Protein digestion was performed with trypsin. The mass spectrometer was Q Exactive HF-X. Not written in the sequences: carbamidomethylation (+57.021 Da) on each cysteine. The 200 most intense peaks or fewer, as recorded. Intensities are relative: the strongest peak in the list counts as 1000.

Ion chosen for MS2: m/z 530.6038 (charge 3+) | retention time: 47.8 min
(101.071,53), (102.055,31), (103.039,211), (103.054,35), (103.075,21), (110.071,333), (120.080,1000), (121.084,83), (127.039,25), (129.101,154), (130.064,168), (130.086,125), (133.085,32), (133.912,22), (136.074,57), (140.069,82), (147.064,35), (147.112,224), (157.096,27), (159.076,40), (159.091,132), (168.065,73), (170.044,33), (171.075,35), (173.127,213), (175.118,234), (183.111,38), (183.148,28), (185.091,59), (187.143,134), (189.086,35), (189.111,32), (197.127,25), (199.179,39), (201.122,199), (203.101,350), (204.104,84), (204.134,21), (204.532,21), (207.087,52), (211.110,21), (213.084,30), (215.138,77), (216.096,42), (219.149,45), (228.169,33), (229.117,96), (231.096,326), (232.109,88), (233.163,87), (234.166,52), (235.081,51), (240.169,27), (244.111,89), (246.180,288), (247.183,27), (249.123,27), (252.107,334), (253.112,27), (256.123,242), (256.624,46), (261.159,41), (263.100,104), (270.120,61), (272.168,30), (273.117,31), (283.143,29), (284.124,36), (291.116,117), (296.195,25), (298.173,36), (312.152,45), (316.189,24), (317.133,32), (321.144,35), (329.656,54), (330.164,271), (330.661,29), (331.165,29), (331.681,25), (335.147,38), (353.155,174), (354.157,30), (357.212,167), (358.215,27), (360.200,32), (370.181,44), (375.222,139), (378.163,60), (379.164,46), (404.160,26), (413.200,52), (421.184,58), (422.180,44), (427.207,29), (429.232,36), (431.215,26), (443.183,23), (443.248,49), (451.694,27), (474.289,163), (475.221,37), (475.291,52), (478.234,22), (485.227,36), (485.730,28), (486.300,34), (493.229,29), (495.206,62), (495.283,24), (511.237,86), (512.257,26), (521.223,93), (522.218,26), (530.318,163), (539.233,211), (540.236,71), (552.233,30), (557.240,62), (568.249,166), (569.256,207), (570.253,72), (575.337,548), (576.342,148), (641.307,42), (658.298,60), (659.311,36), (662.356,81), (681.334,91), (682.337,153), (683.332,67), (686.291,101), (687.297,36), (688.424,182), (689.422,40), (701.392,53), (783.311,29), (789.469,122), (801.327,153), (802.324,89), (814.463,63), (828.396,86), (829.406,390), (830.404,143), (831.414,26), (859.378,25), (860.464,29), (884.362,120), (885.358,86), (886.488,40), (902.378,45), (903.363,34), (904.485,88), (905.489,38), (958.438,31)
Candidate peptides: {"HNTWFDTLTVEVK": "99%"}
Calculated monoisotopic mass: 1588.7886 Da
Matched intensity: 54%
Ions assigned: y1 at 147.11, y2 at 246.18, y3 at 375.22, y4 at 474.29, y5 at 575.34, y6 at 688.42, y7 at 789.47, y8 at 904.49, b2 at 252.11, b3 at 353.16, b4 at 539.23, b4++ at 270.12, b5 at 686.29, b6 at 801.33, b7 at 902.38, b7++ at 451.69, y1-H2O at 129.10, y1-NH3 at 130.09, y2-H2O at 228.17, y3-H2O at 357.21, y8-H2O at 886.49, b2-NH3 at 235.08, b3-H2O at 335.15, b4-H2O at 521.22, b6-H2O at 783.31, b7-H2O at 884.36, b7-NH3++ at 443.18, a4 at 511.24, int(TV-CO) at 173.13, int(TV-H2O) at 183.11, int(TL-CO) at 187.14, int(TL-H2O) at 197.13, int(TV) at 201.12, int(TL) at 215.14, int(NT) at 216.10, int(VE) at 229.12, int(FD) at 263.10, int(DTL-H2O) at 312.15, int(DTL) at 330.16, int(TVEV) at 429.23, int(LTVE) at 443.25, Imm-E at 102.06, Imm-H at 110.07, Imm-F at 120.08, Imm-W at 159.09, Imm-F isotope at 121.08, y2 isotope at 247.18, b2 isotope at 253.11, int(DTL) isotope at 331.17, b3 isotope at 354.16, y3-H2O isotope at 358.22, y4 isotope at 475.29, b4 isotope at 540.24, y5 isotope at 576.34, b5 isotope at 687.30, y6 isotope at 689.42, b6 isotope at 802.32, b7-H2O isotope at 885.36, y8 isotope at 905.49
Probable second peptide in the scan: TEFLFMDR (2+), giving y1 at 175.12, b2 at 231.10, b3 at 378.16, y3 at 421.18, y4 at 568.25, y5 at 681.33, y6 at 828.40